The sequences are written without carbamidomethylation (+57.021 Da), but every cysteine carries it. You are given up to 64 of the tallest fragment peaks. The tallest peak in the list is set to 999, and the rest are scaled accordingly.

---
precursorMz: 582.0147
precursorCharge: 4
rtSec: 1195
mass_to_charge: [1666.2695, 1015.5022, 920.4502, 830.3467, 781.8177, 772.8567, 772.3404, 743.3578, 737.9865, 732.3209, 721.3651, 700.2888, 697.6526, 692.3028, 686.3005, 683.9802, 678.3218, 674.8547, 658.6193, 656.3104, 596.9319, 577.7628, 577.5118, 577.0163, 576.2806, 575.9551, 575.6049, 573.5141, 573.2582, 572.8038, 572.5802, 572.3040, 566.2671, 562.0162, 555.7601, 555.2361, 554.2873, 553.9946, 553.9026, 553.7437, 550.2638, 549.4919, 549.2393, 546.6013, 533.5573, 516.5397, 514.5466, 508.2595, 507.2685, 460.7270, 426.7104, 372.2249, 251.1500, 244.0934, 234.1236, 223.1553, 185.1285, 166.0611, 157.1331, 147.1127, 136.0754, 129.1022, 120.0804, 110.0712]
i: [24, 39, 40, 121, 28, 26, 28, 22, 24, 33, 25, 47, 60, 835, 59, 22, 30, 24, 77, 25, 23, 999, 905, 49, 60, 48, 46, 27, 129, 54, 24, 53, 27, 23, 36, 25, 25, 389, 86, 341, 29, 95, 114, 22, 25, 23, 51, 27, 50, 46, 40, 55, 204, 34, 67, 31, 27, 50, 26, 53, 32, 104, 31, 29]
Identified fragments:
p-NH3++++	577.7628
p-H2O++++	577.5118
y17+++	692.3028
y18++++ 13C	553.9946
y18++++	553.7437
b2	251.1500
y13++	830.3467
y13+++	553.9026
y16+++	658.6193
y4	507.2685
y11++	700.2888
y7++	426.7104
immonium Y	136.0754
immonium F	120.0804
a2	223.1553
immonium H	110.0712
y12++	781.8177
y18+++	737.9865
Matches:
  IHTGEKPYECEECGKAFNR: 99%
Elemental formula: C98H149N29O33S2 | Theoretical neutral mass: 2324.0314 Da | Explained intensity: 69% | Backbone bonds with an ion: 8 of 18 | Neutral mass: 2324.030 Da

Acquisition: Experimental condition: run type: standard. The fragments were produced by HCD. Sample: chemically synthesised peptides.